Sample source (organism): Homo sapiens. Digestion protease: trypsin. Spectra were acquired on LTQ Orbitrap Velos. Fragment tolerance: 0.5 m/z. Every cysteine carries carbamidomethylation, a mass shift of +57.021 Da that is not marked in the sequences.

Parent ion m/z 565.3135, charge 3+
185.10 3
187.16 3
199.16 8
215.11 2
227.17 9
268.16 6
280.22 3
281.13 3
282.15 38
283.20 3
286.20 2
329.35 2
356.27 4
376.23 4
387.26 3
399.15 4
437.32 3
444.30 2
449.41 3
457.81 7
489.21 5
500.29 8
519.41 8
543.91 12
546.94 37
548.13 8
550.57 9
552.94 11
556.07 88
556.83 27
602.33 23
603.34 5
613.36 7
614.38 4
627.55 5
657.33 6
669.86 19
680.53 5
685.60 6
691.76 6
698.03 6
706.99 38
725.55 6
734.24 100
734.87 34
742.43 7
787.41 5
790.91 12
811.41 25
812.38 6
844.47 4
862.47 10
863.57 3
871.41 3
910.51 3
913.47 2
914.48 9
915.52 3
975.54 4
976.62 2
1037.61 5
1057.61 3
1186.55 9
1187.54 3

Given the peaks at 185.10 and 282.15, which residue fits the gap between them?
The residue matching the gap of 97.05 is proline (P), residue mass 97.05.

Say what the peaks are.
m/z 185.10: y1
m/z 282.15: y2
m/z 657.33: y5
m/z 546.94: y9(2+)
m/z 669.86: y11(2+)
m/z 734.24: y12(2+)
m/z 790.91: y13(2+)
m/z 227.17: b2
m/z 356.27: b3
m/z 602.33: b5
m/z 1037.61: b9
m/z 519.41: b9(2+)
m/z 706.99: b12(2+)
m/z 199.16: a2 or y3(2+)
m/z 603.34: b5 iso1

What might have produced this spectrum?
1. IIEFVPTK(+8)TPYDPR(+10)	0.99

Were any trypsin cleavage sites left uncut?
No missed cleavages.